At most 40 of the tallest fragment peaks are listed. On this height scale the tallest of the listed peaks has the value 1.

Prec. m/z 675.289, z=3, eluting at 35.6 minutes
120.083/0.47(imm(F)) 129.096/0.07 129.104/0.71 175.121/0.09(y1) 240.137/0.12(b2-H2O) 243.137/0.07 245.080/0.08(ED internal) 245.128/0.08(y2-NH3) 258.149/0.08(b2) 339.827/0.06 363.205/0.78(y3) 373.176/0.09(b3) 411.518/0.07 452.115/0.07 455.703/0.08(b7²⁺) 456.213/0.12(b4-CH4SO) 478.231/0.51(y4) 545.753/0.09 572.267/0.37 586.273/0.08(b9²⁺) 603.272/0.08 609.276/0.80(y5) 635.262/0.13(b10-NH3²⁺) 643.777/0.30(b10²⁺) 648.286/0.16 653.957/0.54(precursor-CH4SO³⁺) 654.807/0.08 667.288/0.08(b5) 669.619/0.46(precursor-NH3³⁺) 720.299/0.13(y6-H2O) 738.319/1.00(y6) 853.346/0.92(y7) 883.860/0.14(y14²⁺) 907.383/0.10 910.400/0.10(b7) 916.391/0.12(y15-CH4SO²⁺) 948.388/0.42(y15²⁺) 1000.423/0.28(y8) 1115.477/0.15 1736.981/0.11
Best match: KEDM[Oxidation]FKDNFDEMDTSR
Est. probability: 99%
Molecular formula: C83H126N22O33S2; Theoretical neutral mass: 2022.8299 Da; Source protein: Tubulin gamma-1 chain (TUBG1, P23258); Organism: Homo sapiens; Stretches of unproven order: M4-F5, K6-D7, T14-S15

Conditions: Source organism: Homo sapiens. The sample was digested using trypsin. Fragmentation technique: HCD.